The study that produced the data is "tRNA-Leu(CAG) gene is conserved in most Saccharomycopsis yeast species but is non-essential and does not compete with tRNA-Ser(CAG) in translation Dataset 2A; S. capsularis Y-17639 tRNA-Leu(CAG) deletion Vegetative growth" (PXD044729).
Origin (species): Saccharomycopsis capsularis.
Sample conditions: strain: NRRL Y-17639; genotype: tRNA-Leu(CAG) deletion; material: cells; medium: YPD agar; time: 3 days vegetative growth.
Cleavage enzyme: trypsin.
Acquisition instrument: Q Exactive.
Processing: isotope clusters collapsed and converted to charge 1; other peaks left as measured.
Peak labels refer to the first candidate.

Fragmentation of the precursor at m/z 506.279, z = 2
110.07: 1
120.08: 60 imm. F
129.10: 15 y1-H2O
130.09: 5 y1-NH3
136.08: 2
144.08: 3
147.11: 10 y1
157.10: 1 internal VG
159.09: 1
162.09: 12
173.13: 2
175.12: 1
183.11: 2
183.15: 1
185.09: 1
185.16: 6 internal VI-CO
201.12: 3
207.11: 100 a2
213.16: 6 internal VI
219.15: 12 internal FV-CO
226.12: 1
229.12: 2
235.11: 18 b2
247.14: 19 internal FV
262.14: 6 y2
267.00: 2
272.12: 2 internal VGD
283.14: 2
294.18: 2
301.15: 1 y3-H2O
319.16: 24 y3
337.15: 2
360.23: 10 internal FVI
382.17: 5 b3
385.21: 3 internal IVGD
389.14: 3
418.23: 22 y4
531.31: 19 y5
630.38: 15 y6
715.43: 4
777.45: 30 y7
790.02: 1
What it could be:
  SFFVIVGDK - 0.99
Theoretical neutral mass: 1010.5437 Da; Cleavages seen: 7 of 8; Order not shown by the fragments: S1-F2